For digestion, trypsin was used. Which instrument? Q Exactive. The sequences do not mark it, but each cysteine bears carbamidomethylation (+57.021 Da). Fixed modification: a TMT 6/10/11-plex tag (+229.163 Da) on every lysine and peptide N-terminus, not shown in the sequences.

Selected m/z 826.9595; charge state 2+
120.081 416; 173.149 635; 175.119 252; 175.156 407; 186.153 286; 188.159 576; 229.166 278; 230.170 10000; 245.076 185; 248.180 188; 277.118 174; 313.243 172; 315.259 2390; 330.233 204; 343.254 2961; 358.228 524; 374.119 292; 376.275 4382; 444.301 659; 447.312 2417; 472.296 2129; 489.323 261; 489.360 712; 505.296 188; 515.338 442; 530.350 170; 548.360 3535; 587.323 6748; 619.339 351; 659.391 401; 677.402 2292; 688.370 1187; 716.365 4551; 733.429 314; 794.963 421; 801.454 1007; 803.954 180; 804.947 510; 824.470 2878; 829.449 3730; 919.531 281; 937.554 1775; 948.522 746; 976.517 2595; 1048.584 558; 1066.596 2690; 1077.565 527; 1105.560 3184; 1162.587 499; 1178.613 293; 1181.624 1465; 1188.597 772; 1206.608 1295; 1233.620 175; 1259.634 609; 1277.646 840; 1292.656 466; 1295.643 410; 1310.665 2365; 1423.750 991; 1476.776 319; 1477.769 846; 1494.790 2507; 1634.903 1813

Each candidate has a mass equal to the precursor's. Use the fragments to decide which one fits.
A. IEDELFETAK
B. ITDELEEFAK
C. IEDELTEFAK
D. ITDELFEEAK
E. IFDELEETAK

Chosen: A (IEDELFETAK). Matching the b and y ions to the spectrum gives 18 for A, 9 for B, 14 for C, 11 for D and 12 for E.

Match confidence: secure, 99%
Peak labels:
imm F	120.081
intact tag	230.170
int. ED	245.076
int. FE	277.118
a1	315.259
b1	343.254
int. EDE	374.119
y1	376.275
a2	444.301
y2	447.312
b2	472.296
y3-H2O	530.350
y3	548.360
b3	587.323
y4-H2O	659.391
y4	677.402
a4	688.370
b4	716.365
a5	801.454
y5	824.470
b5	829.449
y6	937.554
a6	948.522
b6	976.517
y7-H2O	1048.584
y7	1066.596
a7	1077.565
b7	1105.560
a8	1178.613
y8	1181.624
b8-H2O	1188.597
b8	1206.608
b9-H2O	1259.634
b9	1277.646
y9-H2O	1292.656
y9	1310.665